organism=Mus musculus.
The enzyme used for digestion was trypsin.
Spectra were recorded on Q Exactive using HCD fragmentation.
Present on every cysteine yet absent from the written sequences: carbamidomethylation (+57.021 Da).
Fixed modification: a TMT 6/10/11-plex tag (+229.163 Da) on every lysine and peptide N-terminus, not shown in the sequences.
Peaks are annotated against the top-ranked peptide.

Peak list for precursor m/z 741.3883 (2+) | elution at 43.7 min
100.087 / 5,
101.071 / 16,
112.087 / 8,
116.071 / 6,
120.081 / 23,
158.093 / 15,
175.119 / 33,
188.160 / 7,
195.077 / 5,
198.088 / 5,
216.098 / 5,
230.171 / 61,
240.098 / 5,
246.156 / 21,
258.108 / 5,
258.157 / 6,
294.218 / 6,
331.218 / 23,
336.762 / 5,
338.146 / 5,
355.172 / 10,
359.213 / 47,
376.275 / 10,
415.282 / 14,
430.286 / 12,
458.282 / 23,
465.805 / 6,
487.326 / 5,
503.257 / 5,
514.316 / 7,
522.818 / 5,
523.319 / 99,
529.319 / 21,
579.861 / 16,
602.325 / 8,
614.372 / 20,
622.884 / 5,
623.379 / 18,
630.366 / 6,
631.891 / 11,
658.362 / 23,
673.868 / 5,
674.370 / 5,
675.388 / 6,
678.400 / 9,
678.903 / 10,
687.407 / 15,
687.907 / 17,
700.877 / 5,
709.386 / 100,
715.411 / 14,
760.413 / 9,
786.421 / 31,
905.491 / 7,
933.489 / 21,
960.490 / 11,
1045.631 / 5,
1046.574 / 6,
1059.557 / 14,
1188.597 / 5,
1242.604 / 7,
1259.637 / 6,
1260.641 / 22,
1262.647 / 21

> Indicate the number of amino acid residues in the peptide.
10 residues in total.

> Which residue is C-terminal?
The residue is arginine (R).

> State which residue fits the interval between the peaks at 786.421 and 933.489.
A gap of 147.068 fits phenylalanine (F), residue mass 147.068.

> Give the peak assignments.
- y1 +R, 175.119
- b1 +Q(deam), 359.213
- b2 +V, 458.282
- b3 +A, 529.319
- b4 +E, 658.362
- b5 +Q, 786.421
- b6 +F, 933.489
- b7 +L, 1046.574
- y1-17, 158.093
- y2-64, 258.157
- y6-64, 760.413
- y8-64, 960.490
- y9-64, 1059.557
- a1, 331.218
- a2, 430.286
- a4, 630.366
- a6, 905.491
- precursor-64(2+), 709.386
- imm. Q, 101.071
- imm. R-17, 112.087
- imm. F, 120.081
- whole tag, 230.171

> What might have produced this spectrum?
  Q(deam)VAEQFLNM(ox)R: 0.99